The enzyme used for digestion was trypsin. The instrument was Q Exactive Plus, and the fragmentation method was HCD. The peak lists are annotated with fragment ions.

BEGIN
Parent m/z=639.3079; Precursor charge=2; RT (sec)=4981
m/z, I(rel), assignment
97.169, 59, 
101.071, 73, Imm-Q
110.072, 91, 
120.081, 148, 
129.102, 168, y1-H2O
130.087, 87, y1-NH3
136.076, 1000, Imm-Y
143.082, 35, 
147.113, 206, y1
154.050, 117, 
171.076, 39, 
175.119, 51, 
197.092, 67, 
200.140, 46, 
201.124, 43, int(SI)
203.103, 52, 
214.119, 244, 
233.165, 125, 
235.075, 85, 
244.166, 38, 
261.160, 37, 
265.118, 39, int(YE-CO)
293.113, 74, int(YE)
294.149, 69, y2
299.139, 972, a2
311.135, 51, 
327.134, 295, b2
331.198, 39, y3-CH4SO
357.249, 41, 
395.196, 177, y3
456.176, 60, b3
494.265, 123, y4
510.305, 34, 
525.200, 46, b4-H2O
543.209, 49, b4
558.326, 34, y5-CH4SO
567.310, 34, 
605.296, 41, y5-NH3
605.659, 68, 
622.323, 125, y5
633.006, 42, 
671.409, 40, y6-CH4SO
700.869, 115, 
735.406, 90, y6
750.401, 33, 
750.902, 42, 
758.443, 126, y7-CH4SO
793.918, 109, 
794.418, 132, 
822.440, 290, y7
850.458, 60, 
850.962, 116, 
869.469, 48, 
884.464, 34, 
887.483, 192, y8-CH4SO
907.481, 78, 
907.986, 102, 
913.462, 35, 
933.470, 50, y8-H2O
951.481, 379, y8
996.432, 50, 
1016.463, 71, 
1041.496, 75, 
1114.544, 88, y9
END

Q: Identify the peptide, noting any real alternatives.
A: YYESIQVTM(+15.99)K
Confidence in the match: confident

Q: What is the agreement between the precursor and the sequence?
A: Error +0.2 ppm vs. calculated m/z 639.3077.

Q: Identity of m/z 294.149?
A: m/z 294.149, ion y2, the last 2 residues (MK), charge 1+.